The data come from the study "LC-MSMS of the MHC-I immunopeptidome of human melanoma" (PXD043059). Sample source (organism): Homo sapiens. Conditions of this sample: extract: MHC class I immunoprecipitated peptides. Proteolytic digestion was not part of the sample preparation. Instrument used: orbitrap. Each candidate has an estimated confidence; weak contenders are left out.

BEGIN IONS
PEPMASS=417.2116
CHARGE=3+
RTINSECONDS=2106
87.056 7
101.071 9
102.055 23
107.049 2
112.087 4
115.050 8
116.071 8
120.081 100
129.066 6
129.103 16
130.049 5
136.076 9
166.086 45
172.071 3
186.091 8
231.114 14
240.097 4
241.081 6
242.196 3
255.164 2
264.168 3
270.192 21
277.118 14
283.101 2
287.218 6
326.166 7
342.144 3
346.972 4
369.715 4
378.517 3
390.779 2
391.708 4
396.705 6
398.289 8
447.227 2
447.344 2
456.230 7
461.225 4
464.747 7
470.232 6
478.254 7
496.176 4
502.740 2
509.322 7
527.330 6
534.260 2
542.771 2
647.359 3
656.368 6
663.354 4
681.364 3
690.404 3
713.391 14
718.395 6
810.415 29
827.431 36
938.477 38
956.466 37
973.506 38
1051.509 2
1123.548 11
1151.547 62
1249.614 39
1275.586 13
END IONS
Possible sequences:
  RLKEEGNEQF, probability 99%
Precursor mass error: +2.5 ppm | Intensity explained: 60% | Species: Homo sapiens | Order not fixed by the main ion series: R1-L2
What each peak is: {"y1 +F": 166.086, "b2 +RL": 270.192, "b3 +K": 398.289, "b4 +E": 527.330, "b4^2+": 264.168, "b5 +E": 656.368, "b6 +G": 713.391, "b7 +N": 827.431, "b8 +E": 956.466, "b9^2+ +Q": 542.771, "y2-NH3": 277.118, "b4-H2O": 509.322, "b4-H2O^2+": 255.164, "b7-NH3": 810.415, "b8-H2O": 938.477, "b8-NH3^2+": 470.232, "b9-NH3^2+": 534.260, "a2": 242.196, "prec": 1249.614, "internal GN": 172.071, "immonium N": 87.056, "immonium Q": 101.071, "immonium E": 102.055, "immonium R-NH3": 112.087, "immonium F": 120.081}